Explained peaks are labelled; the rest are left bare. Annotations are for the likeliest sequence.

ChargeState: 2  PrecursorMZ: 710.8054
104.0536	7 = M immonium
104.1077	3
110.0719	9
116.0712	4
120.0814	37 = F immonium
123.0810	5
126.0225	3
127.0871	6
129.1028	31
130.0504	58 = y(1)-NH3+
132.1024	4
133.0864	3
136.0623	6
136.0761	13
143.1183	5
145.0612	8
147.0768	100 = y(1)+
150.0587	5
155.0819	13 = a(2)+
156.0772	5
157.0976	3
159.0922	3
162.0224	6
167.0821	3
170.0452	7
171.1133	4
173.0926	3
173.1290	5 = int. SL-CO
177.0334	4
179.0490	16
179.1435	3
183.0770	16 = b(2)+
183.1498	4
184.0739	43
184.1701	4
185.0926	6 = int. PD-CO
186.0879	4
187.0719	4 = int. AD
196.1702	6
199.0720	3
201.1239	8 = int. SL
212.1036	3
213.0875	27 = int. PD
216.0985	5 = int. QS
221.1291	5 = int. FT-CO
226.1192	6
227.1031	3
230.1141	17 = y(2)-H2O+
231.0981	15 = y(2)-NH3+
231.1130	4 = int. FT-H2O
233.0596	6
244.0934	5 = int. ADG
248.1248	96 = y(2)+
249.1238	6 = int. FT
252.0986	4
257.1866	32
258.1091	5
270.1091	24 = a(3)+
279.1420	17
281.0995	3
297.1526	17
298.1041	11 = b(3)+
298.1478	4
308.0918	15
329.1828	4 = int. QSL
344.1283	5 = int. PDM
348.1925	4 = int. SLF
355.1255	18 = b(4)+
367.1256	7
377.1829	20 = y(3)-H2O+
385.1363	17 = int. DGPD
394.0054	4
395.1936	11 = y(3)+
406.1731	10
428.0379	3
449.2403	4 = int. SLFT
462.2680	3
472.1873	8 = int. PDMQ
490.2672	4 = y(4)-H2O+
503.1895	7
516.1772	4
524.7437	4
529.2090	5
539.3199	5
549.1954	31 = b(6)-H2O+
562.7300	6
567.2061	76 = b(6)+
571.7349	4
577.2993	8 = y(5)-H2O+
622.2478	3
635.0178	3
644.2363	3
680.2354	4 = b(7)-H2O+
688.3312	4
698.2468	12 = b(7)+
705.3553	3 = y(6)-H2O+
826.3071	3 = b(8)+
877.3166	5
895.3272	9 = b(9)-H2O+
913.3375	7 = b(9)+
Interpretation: [Gln->pyro-Glu]-QADGPDMQSLFTQ (prob. 99%)
Formula: C60H89N15O23S
Monoisotopic mass: 1419.5976 Da
Error: -1.0 ppm
Backbone bonds with an ion: 10 of 12
Protein: Apolipoprotein A-II (Apoa2, P09813)
Residues: 24-36
Precursor neutral mass: 1419.596 Da

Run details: The sample originates from Mus musculus. Peptidome map of seven metabolically active mouse tissues (liver, muscle, ileum, brain, pancreas, epididymal and subcutaneous fat) from four diabetes-research mouse groups: leptin receptor-deficient db/db versus db/+ on C57BL/KS, and C57BL/6J on low-fat versus high-fat diet, with 12 animals per group. The data were used to train a machine learning model that ranks candidate bioactive peptides, some of which were then tested for function. Data were acquired on peptides that had not been treated with a protease. Fragmentation used: HCD.